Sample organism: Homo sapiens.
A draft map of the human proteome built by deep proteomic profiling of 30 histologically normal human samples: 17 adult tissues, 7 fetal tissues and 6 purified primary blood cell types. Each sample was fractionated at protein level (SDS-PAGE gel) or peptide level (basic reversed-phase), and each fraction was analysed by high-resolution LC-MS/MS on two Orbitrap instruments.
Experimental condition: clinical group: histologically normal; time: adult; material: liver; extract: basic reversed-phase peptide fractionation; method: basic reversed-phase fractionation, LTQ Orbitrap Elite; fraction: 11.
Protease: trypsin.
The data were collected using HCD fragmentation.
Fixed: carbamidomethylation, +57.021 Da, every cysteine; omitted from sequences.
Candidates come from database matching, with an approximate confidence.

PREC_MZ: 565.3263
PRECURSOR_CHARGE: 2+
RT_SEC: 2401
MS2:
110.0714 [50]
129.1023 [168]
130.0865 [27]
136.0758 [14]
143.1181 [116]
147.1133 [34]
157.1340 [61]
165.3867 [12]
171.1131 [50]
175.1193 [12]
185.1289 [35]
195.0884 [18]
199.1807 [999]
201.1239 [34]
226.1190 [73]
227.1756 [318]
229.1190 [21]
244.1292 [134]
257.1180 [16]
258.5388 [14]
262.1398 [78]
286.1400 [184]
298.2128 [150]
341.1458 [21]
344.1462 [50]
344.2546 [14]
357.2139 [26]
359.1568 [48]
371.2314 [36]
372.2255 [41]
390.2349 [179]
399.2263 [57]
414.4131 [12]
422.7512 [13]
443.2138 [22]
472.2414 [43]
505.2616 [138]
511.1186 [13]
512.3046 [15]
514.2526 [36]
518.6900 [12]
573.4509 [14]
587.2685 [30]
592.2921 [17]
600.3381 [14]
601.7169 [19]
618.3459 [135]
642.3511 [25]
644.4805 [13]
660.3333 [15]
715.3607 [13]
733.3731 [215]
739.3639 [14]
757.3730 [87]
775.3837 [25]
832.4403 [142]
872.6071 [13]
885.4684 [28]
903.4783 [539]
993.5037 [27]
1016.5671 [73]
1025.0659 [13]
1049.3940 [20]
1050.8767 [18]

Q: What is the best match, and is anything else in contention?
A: IIAVDIN[Deamidated]KDK (99%)

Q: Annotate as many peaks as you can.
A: 147.1133 = y1 | 262.1398 = y2 | 390.2349 = y3 | 505.2616 = y4 | 618.3459 = y5 | 733.3731 = y6 | 832.4403 = y7 | 903.4783 = y8 | 1016.5671 = y9 | 227.1756 = b2 | 298.2128 = b3 | 512.3046 = b5 | 129.1023 = y1-H2O | 130.0865 = y1-NH3 | 244.1292 = y2-H2O | 372.2255 = y3-H2O | 600.3381 = y5-H2O | 715.3607 = y6-H2O | 885.4684 = y8-H2O | 199.1807 = a2 | 143.1181 = int. AV-CO | 157.1340 = int. IA-CO | 171.1131 = int. AV | 185.1289 = int. IA | 201.1239 = int. DI-CO | 229.1190 = int. DI | 286.1400 = int. AVD | 344.1462 = int. DIN[Deamidated] | 357.2139 = int. IN[Deamidated]K | 359.1568 = int. N[Deamidated]KD | 399.2263 = int. IAVD | 443.2138 = int. VDIN[Deamidated] | 472.2414 = int. DIN[Deamidated]K